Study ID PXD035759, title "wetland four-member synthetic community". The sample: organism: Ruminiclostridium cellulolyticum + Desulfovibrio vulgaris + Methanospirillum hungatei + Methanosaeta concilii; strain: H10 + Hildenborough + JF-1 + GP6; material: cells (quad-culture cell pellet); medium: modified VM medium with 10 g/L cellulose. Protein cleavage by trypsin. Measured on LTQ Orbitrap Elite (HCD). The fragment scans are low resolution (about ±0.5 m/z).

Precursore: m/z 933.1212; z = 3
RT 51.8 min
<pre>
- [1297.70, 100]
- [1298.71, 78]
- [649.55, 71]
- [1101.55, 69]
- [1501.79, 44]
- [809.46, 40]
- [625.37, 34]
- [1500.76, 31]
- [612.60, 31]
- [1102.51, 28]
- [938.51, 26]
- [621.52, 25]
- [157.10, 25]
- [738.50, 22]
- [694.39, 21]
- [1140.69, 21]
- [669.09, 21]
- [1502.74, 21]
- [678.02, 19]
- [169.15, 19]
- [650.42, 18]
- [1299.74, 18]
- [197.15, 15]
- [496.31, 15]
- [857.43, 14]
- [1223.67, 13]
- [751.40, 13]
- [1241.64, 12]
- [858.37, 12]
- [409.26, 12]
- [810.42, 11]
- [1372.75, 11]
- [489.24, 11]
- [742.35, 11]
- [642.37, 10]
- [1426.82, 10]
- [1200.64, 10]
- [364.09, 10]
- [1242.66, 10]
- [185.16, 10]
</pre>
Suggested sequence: AISATHIGPYETMQPVYEAIESYAR (prob. 0.99)
Formula: C125H189N31O40S | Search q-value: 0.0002 | Species: Ruminiclostridium cellulolyticum | Neutral mass: 2796.342 Da
What each peak is:
- a2 or y1-H2O, 157.10
- b2, 185.16
- y3, 409.26
- y4, 496.31
- b12-H2O^2, 612.60
- b12^2, 621.52
- y5, 625.37
- y11^2, 649.55
- b13-H2O^2, 678.02
- b7, 694.39
- y6, 738.50
- y7, 809.46
- y7 13C, 810.42
- y8, 938.51
- y9, 1101.55
- y9 13C, 1102.51
- b11, 1140.69
- y10, 1200.64
- b12-H2O, 1223.67
- b12, 1241.64
- b12 13C, 1242.66
- y11, 1297.70
- y11 13C, 1298.71
- b13, 1372.75
- b14, 1500.76